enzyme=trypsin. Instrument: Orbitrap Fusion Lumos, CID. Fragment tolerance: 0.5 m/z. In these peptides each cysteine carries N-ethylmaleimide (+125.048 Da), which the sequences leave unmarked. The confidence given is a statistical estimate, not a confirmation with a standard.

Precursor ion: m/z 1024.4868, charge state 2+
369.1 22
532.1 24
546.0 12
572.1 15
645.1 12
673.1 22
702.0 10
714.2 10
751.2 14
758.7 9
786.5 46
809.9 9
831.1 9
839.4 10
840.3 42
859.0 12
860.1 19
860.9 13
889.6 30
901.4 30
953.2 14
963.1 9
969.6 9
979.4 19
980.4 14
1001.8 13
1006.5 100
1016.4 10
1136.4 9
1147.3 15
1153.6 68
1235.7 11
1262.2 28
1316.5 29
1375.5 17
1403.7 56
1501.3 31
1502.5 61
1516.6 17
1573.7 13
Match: [Gln->pyro-Glu]-QQEYLSYHDDLTGLLNR, 99%
Molecular formula: C90H134N24O31 | Explained intensity: 52% | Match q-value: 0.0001 | Order not shown by the fragments: Q1-E3, G13-R17
What each peak is:
369.1 22 b3
532.1 24 b4
546.0 12 unknown
572.1 15 y5
645.1 12 b5
673.1 22 y6
702.0 10 unknown
714.2 10 b6-H2O
751.2 14 unknown
758.7 9 unknown
786.5 46 y7
809.9 9 unknown
831.1 9 unknown
839.4 10 unknown
840.3 42 y14++
859.0 12 unknown
860.1 19 unknown
860.9 13 unknown
889.6 30 unknown
901.4 30 y8
953.2 14 unknown
963.1 9 unknown
969.6 9 unknown
979.4 19 unknown
980.4 14 unknown
1001.8 13 unknown
1006.5 100 unknown
1016.4 10 y9
1136.4 9 y10-NH3
1147.3 15 b9
1153.6 68 y10
1235.7 11 unknown
1262.2 28 b10
1316.5 29 y11
1375.5 17 b11
1403.7 56 y12
1501.3 31 unknown
1502.5 61 unknown
1516.6 17 y13
1573.7 13 unknown